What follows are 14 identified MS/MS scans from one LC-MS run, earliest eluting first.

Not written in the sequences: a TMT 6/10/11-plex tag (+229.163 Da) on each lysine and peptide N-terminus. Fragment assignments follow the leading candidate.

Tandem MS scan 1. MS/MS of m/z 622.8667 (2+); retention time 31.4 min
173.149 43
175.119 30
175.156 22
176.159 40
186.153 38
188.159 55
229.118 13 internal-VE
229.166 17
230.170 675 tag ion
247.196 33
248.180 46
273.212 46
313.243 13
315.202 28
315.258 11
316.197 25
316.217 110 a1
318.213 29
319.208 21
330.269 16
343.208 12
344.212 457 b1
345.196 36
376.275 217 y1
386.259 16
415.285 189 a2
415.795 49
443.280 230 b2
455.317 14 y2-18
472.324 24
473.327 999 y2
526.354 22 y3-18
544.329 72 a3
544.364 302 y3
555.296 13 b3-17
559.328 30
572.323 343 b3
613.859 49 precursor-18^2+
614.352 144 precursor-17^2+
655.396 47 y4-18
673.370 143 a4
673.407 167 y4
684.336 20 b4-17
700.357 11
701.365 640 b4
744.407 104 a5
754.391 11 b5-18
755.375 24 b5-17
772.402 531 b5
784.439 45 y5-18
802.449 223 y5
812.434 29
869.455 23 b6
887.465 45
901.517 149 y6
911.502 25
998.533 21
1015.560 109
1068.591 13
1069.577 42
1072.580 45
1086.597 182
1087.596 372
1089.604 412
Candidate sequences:
#1 NVEEAPK | 99%
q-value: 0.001
Protein match: TBC1 domain family member 30 (blobby, A0A0B4LH08)
Protein positions: 1474-1480
Taxon: Drosophila melanogaster
Measured neutral mass: 1243.719 Da

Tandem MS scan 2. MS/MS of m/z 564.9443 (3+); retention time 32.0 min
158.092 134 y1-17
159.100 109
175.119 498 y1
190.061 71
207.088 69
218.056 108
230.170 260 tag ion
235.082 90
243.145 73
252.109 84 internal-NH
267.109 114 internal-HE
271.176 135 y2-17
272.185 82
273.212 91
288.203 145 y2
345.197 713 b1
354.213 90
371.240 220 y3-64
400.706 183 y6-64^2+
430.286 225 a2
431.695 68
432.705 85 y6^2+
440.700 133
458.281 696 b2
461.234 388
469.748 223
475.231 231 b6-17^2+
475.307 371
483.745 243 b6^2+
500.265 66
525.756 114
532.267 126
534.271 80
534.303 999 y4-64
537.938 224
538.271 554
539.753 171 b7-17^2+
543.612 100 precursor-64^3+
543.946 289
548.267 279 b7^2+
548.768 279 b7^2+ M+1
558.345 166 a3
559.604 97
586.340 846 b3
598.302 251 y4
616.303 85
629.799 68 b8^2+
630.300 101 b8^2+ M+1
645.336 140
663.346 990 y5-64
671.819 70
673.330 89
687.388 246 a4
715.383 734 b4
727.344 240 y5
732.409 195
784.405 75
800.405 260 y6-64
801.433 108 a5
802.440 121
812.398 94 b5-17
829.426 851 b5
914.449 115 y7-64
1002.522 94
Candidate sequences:
#1 DLQENHEYM(ox)IR | 99%
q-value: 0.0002
Protein match: Titin (sls, Q9I7U4)
Protein positions: 18044-18054
Taxon: Drosophila melanogaster
Measured neutral mass: 1691.811 Da

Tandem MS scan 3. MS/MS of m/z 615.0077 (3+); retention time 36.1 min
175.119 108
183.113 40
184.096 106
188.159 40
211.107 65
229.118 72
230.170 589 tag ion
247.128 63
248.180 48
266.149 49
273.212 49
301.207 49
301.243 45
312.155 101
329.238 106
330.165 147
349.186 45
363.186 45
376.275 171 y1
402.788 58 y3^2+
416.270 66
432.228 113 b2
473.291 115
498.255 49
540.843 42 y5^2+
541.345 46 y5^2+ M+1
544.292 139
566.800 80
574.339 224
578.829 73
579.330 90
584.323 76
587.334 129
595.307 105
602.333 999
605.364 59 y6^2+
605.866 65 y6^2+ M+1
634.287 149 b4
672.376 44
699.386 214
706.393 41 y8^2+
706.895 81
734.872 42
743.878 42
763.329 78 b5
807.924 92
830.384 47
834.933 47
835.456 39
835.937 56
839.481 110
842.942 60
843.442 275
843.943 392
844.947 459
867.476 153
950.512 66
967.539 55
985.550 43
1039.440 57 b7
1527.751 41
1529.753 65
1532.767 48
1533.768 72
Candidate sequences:
#1 SDSDEFEAKK | 90%
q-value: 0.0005
Measured neutral mass: 1842.001 Da

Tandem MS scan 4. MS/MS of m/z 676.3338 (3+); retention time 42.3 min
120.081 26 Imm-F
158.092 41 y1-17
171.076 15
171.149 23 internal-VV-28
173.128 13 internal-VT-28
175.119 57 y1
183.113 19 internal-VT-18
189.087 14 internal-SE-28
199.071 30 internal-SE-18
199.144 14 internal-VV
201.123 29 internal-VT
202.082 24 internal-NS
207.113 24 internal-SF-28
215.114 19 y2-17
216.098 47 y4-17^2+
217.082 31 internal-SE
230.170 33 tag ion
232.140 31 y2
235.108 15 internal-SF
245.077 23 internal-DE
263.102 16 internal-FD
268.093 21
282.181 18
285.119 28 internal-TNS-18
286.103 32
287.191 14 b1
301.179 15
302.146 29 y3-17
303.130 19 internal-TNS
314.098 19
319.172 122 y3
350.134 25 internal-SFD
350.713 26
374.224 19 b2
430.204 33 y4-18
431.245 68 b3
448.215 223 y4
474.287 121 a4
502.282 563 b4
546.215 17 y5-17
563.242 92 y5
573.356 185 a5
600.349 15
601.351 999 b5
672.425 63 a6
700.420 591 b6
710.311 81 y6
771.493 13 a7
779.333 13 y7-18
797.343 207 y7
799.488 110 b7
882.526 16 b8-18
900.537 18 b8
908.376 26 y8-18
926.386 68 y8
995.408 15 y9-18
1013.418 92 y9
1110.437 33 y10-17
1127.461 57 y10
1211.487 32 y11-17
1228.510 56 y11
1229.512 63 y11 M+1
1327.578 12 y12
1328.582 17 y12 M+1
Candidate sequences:
#1 GSGAVVVTNSESFDESGR | 99%
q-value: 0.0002
Protein match: Peroxisomal multifunctional enzyme type 2 (Mfe2, Q9VXJ0)
Protein positions: 420-437
Taxon: Drosophila melanogaster
Measured neutral mass: 2025.980 Da

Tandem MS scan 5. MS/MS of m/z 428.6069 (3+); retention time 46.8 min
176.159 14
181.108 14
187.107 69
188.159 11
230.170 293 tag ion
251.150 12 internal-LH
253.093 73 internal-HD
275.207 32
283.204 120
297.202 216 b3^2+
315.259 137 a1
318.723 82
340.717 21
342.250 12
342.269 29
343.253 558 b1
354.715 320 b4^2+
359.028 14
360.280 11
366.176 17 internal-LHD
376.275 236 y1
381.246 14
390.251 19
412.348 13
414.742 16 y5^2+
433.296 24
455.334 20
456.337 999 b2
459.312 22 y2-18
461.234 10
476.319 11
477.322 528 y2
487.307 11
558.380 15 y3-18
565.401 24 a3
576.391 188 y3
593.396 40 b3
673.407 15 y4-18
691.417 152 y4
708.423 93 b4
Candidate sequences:
#1 LLHDVTK | 99%
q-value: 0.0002
Protein match: Eukaryotic translation initiation factor 3 subunit M (eIF3m, Q7JVI3)
Protein positions: 169-175
Taxon: Drosophila melanogaster
Measured neutral mass: 1282.799 Da

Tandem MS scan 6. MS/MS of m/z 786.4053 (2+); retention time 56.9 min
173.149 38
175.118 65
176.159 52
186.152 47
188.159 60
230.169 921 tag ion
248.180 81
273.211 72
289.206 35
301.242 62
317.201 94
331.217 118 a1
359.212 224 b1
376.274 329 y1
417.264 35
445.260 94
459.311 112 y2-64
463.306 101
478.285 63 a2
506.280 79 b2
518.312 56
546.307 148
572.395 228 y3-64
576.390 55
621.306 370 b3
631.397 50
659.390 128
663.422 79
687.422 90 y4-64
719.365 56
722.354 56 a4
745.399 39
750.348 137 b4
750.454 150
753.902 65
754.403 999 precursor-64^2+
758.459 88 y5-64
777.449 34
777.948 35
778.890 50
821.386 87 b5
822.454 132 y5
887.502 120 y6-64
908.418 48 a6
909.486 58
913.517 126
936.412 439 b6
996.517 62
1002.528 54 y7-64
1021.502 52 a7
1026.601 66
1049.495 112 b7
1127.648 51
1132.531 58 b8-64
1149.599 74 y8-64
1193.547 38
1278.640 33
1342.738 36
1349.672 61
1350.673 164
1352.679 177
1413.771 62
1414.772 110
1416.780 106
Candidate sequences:
#1 EFDEADLM(ox)K | 99%
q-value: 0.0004
Protein match: Ankyrin 2, isoform U (Ank2, M9MRX4)
Protein positions: 1507-1515
Taxon: Drosophila melanogaster
Measured neutral mass: 1570.796 Da

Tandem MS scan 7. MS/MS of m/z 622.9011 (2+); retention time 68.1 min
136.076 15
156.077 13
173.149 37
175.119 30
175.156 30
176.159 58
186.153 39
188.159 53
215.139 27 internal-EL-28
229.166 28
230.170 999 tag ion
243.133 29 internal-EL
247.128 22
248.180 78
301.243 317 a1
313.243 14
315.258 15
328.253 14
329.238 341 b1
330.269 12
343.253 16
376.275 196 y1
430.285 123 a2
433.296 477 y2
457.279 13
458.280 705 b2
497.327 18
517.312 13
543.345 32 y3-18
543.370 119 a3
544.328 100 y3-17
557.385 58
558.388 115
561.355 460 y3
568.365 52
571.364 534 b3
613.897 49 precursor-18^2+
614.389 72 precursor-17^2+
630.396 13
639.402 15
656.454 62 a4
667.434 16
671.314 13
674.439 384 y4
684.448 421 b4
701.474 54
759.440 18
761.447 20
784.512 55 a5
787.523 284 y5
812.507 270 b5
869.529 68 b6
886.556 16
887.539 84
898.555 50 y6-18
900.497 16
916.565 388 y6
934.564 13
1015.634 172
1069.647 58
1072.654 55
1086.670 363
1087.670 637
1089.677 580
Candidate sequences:
#1 VELLQGK | 99%
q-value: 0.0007
Protein match: Vacuolar protein sorting 33B (Vps33B, Q9VBR1)
Protein positions: 273-279
Taxon: Drosophila melanogaster
Measured neutral mass: 1243.788 Da

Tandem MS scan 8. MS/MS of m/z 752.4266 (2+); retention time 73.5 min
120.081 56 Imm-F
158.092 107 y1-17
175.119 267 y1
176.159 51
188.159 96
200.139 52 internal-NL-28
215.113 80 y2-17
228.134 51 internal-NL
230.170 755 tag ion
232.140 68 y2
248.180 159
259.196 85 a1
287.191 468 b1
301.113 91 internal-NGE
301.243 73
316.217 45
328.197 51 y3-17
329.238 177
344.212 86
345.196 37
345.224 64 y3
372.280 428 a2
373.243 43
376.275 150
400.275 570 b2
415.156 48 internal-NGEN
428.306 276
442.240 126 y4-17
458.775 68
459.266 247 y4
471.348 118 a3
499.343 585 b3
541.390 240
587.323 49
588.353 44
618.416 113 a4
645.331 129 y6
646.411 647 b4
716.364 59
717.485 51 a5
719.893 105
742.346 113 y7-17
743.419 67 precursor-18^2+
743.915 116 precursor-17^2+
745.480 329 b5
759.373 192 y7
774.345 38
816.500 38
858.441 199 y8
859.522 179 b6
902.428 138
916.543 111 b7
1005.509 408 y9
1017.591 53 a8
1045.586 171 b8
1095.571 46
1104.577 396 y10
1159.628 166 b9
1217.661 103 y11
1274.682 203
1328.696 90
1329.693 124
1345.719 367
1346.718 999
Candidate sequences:
#1 GIVFVNGENLGR | 99%
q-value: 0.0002
Protein match: Beta-galactosidase (Ect3, Q9VGE7)
Protein positions: 574-585
Taxon: Drosophila melanogaster
Measured neutral mass: 1502.839 Da

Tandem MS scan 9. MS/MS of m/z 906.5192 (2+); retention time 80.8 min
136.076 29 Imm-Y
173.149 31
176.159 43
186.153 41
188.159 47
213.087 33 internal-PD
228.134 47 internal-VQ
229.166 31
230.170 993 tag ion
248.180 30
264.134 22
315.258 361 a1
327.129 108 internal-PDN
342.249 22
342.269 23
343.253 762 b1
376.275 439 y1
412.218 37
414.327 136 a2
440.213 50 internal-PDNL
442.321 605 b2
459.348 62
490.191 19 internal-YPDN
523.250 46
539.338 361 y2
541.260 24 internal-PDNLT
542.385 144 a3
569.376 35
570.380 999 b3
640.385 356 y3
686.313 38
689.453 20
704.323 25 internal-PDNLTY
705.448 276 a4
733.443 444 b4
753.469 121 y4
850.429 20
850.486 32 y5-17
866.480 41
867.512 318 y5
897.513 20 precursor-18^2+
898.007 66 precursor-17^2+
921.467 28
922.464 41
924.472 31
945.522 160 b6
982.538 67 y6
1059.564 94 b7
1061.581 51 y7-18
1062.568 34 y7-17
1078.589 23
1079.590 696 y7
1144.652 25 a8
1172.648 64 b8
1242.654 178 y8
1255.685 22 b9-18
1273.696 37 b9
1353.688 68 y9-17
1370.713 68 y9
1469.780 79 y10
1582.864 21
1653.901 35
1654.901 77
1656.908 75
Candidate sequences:
#1 LVQYPDNLTYK | 99%
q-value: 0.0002
Protein match: O-acyltransferase (mdy, Q960U8)
Protein positions: 310-320
Taxon: Drosophila melanogaster
Measured neutral mass: 1811.024 Da

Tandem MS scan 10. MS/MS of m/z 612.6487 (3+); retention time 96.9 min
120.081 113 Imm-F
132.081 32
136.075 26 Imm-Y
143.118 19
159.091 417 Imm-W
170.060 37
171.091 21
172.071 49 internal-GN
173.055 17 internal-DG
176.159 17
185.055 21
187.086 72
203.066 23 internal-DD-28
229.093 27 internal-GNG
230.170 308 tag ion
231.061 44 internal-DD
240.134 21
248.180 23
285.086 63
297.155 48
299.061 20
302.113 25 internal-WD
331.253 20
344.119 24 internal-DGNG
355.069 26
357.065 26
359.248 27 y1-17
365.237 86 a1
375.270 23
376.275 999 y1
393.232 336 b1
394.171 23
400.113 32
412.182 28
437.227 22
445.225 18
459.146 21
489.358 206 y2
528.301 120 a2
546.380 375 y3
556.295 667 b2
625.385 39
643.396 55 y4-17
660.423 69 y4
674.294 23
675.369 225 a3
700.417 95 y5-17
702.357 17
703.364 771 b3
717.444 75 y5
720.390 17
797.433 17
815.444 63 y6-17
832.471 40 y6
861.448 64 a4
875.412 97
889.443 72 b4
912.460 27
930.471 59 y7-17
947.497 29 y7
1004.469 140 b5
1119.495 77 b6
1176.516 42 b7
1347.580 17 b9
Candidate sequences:
#1 YYFWDDGNGLK | 99%
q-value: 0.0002
Protein match: Signal peptidase complex subunit 3 (Spase22-23, Q9VCA9)
Protein positions: 127-137
Taxon: Drosophila melanogaster
Measured neutral mass: 1834.924 Da

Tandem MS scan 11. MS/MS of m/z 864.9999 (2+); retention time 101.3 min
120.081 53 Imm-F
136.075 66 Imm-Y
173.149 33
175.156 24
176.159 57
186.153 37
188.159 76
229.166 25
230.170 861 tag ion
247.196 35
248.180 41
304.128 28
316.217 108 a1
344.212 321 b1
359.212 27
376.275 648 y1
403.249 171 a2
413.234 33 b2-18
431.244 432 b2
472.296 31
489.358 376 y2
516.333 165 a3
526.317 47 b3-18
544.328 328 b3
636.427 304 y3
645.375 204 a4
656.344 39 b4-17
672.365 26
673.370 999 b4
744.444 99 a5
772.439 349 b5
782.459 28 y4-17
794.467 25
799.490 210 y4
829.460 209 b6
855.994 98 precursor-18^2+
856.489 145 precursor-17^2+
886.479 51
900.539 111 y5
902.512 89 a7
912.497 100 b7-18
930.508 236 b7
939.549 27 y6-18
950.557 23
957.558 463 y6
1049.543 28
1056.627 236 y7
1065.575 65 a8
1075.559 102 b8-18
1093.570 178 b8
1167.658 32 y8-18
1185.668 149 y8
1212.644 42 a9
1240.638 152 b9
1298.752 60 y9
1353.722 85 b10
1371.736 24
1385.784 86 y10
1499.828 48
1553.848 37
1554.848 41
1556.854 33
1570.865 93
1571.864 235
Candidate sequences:
#1 NSLEVGTYFLK | 99%
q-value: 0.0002
Measured neutral mass: 1727.985 Da

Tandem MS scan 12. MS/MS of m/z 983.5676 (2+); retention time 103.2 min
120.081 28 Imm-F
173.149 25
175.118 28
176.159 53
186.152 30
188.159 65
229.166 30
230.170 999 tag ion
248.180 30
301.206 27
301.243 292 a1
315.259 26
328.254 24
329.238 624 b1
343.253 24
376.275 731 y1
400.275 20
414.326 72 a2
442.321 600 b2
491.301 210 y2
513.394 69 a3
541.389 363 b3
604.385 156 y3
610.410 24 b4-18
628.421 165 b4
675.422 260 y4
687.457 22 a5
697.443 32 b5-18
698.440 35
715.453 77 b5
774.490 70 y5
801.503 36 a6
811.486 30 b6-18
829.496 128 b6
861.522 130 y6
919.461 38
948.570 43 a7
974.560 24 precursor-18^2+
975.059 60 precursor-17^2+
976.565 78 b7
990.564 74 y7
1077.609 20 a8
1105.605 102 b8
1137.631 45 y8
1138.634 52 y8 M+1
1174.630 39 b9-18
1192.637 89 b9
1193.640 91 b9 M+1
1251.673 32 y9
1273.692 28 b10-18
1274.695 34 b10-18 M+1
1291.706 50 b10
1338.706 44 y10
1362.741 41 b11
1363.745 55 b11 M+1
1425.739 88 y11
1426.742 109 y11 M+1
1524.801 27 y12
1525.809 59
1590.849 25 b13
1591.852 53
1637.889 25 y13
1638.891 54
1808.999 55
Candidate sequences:
#1 VLVSSNFESVALDK | 99%
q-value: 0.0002
Protein match: Protein disulfide-isomerase (Pdi, P54399)
Protein positions: 371-384
Taxon: Drosophila melanogaster
Measured neutral mass: 1965.121 Da

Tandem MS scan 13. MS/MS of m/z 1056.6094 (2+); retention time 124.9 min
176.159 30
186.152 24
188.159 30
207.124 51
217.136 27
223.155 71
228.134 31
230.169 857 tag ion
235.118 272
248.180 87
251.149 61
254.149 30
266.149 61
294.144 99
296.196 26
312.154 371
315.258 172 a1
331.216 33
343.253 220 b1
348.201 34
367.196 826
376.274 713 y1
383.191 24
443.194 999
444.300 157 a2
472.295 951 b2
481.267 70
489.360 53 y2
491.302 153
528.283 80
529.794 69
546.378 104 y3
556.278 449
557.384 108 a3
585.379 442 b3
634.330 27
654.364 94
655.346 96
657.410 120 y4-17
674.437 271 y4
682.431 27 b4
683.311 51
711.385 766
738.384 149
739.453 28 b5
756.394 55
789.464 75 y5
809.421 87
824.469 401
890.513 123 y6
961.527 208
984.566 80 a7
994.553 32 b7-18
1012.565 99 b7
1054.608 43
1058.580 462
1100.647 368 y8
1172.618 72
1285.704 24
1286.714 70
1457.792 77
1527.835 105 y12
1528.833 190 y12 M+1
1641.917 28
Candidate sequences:
#1 IELPGSWPLTDQGLK | 99%
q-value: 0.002
Protein match: Molybdenum cofactor sulfurase (mal, Q9VRA2)
Protein positions: 529-543
Taxon: Drosophila melanogaster
Measured neutral mass: 2111.204 Da

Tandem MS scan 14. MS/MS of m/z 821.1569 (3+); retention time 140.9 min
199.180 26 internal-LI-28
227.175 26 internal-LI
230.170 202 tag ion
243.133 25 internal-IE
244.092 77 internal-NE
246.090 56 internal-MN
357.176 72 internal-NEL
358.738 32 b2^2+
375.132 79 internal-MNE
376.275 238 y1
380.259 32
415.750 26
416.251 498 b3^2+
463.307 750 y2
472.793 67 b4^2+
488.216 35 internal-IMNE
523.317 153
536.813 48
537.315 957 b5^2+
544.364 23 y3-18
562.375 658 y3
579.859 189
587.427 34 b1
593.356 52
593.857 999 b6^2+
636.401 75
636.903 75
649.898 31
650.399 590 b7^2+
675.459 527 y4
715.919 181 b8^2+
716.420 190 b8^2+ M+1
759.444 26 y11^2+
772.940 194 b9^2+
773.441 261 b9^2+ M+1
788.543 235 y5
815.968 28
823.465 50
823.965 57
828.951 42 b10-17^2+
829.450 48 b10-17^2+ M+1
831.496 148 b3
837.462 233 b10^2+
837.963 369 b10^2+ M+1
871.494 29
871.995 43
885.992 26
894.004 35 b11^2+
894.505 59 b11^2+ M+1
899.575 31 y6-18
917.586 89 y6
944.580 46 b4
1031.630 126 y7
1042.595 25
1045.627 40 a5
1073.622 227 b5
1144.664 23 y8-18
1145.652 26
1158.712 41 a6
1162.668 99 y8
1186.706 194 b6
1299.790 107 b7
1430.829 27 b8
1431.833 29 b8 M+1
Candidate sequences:
#1 KEDIELIMNELLVSK | 99%
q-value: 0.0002
Protein match: GEO07882p1 (dHYPK, Q9VFN9)
Protein positions: 86-100
Taxon: Drosophila melanogaster
Measured neutral mass: 2460.449 Da

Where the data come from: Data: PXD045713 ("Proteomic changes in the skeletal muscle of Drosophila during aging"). Biological source: Drosophila melanogaster. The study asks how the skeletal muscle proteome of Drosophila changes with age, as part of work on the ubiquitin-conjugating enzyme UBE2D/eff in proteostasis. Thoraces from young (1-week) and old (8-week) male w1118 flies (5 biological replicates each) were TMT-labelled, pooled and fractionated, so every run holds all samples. Experimental condition: run type: fraction series; strain: w1118; material: thorax (skeletal muscle), male; mixed conditions: age 1 week and 8 weeks; fraction: 2. Protease for the digest: trypsin. These are HCD spectra acquired on Orbitrap Fusion.